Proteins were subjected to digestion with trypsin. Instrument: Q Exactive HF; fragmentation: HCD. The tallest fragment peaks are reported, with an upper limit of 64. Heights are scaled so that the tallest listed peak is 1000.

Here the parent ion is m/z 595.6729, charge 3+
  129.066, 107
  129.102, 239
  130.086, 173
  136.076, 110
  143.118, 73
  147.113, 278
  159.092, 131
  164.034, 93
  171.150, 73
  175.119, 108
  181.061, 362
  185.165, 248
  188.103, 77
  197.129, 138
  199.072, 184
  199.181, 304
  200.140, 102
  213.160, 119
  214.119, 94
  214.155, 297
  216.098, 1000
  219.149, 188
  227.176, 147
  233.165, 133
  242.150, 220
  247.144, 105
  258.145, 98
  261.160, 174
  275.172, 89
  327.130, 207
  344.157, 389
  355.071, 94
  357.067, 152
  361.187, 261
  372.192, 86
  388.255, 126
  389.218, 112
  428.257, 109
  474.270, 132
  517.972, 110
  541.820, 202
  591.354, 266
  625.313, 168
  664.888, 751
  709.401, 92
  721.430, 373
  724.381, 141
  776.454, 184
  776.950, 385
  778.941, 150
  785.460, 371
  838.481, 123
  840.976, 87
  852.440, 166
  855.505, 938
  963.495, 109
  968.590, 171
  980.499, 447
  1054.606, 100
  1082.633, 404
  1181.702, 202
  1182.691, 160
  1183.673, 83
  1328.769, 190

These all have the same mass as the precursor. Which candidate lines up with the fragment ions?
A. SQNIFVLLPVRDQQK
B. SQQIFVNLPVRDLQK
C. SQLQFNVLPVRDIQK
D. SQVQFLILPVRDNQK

Result: B, SQQIFVNLPVRDLQK. Matched b and y fragment ions: 4 for A, 16 for B, 12 for C and 7 for D.

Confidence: confident
Ions assigned: 129.102 -> y1-H2O, 130.086 -> y1-NH3, 147.113 -> y1, 188.103 -> a2, 197.129 -> int. PV, 199.072 -> b2-NH3, 214.119 -> int. VN, 214.155 -> int. QI-CO, 216.098 -> b2, 219.149 -> int. FV-CO, 233.165 -> int. IF-CO, 242.150 -> int. QI, 247.144 -> int. FV, 258.145 -> y2-NH3, 261.160 -> int. IF, 275.172 -> y2, 327.130 -> b3-NH3, 344.157 -> b3, 361.187 -> int. FVN, 388.255 -> y3, 389.218 -> int. QIF, 428.257 -> y7²⁺, 474.270 -> int. IFVN, 541.820 -> y9²⁺, 591.354 -> y10²⁺, 664.888 -> y11²⁺, 709.401 -> int. PVRDLQ, 721.430 -> y12²⁺, 776.454 -> y13-H2O²⁺, 776.950 -> y13-NH3²⁺, 785.460 -> y13²⁺, 838.481 -> y7-NH3, 840.976 -> y14-NH3²⁺, 855.505 -> y7, 968.590 -> y8, 1082.633 -> y9, 1181.702 -> y10, 1328.769 -> y11